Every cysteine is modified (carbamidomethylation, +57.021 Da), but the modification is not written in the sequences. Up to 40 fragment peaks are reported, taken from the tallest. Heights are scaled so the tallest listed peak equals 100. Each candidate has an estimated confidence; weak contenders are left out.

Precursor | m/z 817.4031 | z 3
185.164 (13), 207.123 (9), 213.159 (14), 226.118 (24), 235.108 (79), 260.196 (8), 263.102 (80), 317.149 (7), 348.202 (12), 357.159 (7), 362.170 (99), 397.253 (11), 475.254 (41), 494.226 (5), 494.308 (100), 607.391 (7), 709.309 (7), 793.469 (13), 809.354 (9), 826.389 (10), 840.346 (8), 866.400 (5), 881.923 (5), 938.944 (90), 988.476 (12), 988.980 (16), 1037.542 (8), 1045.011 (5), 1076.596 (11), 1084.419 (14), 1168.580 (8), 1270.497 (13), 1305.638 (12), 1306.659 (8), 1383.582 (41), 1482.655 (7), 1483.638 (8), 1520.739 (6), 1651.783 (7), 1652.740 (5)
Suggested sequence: DFVLVPQMSQHMEDWIPHLK [99%]
Bonds covered: 14 of 19
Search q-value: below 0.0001
Measured neutral mass: 2449.187 Da
Residues the ladder does not order: D1-F2, P6-Q7, S9-Q10, E13-D14, L19-K20
Marked peaks: internal-VL-CO (185.164), internal-VL (213.159), internal-PQ (226.118), a2 (235.108), y2 (260.196), b2 (263.102), internal-IPH (348.202), internal-PQM (357.159), b3 (362.170), y3 (397.253), b4 (475.254), y4 (494.308), y5 (607.391), internal-PQMSQH (709.309), y6 (793.469), y13++ (826.389), y15++ (938.944), y16++ (988.476), y16++ M+1 (988.980), y8 (1037.542), y17++ (1045.011), y9 (1168.580), y10 (1305.638), y12 (1520.739), y13 (1651.783)

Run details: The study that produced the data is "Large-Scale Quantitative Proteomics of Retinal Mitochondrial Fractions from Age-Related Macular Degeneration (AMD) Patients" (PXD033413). Sampled organism(s): Homo sapiens. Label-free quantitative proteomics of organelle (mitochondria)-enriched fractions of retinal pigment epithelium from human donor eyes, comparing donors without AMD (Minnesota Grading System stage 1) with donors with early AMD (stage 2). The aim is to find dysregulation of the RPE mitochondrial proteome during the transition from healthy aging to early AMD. The sample: material: retinal pigment epithelium, organelle-enriched fraction; clinical group: early AMD (Minnesota Grading System stage 2). The digesting enzyme was trypsin. The mass spectrometer was Orbitrap Fusion Lumos.